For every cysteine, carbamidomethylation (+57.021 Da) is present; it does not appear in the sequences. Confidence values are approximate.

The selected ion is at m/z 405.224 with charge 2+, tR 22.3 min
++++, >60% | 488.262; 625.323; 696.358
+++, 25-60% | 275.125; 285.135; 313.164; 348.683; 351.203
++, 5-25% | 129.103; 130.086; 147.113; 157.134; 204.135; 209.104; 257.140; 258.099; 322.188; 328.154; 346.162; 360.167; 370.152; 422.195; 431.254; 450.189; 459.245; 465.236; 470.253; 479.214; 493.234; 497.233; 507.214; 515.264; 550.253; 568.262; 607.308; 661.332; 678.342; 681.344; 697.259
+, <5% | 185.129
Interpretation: LAHHFGK 0.99
Modified residues: none | Monoisotopic mass: 808.4344 Da | Matched intensity: 82% | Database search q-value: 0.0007 | Protein: Hemoglobin subunit beta (HBB, P68871) | Protein's organism: Homo sapiens | Observed mass: 808.433 Da | Residues whose order the peaks leave open: none
Peak annotations:
147.113,y1+
204.135,y2+
351.203,y3+
488.262,y4+
625.323,y5+
313.164,y5++
696.358,y6+
348.683,y6++
185.129,b2+
322.188,b3+
459.245,b4+
129.103,y1-H2O+
130.086,y1-NH3+
470.253,y4-H2O+
157.134,a2+
431.254,a4+
209.104,int(AH)
257.140,int(HF-CO)
275.125,int(HH)
285.135,int(HF)
346.162,int(AHH)
422.195,int(HHF)
479.214,int(HHFG)
493.234,int(AHHF)

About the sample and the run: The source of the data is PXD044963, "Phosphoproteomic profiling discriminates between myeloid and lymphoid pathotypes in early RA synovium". Material from Homo sapiens was analysed. Recorded for this sample: material: synovial tissue biopsy; clinical group: rheumatoid arthritis, lymphoid pathotype; treatment: none (treatment-naive); extract: total proteome. Proteolysis was carried out with trypsin. For these measurements the instrument was Q Exactive.